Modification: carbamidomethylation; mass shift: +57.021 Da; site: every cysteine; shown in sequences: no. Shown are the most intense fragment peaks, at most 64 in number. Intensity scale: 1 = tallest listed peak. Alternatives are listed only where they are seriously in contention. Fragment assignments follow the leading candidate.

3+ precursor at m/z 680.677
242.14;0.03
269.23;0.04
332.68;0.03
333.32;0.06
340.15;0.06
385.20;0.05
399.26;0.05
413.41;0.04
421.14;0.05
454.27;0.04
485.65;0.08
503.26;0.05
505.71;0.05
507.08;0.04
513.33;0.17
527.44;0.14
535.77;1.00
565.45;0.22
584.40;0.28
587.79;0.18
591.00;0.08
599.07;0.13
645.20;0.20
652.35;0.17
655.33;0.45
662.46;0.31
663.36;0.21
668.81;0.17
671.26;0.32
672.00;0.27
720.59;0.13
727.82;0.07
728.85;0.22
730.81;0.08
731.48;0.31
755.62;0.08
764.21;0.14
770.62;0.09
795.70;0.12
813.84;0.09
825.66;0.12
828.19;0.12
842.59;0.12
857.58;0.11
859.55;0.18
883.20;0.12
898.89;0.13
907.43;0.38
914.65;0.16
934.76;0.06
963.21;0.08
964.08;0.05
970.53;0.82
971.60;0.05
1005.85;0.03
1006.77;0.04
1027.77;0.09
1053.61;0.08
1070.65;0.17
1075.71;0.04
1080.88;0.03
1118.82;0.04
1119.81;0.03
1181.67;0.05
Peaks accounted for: 535.77 -> y9++, 970.53 -> b8, 655.33 -> b11++, 907.43 -> y15++, 731.48 -> y6, 584.40 -> y5, 728.85 -> b12++, 859.55 -> y7, 1070.65 -> y9, 513.33 -> y4, 842.59 -> b7 or y7-NH3, 755.62 -> b13-H2O++, 485.65 -> b8++, 591.00 -> y10-H2O++, 1053.61 -> y9-NH3, 340.15 -> b6++, 971.60 -> b8 iso1, 1181.67 -> b10, 385.20 -> y3
Top candidate: IIAEHDYQPNQFAQSLR[+10.0083] (confidence 0.99)
Mods: a heavy SILAC label on R17
Molecular formula: C84[13C]6H136N22[15N]4O28
Matched intensity: 49%
Species: Staphylococcus aureus
Measured neutral mass: 2039.009 Da

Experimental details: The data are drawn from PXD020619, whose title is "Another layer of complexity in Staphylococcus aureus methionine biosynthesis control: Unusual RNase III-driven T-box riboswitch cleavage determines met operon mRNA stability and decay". The sample is from Staphylococcus aureus subsp. aureus str. Newman. Sample details: strain: Newman; material: cells; medium: chemically defined medium without methionine; treatment: methionine addition after methionine deprivation; dose: 10 mM methionine. The protease used was trypsin. Fragment tolerance: 0.5 m/z.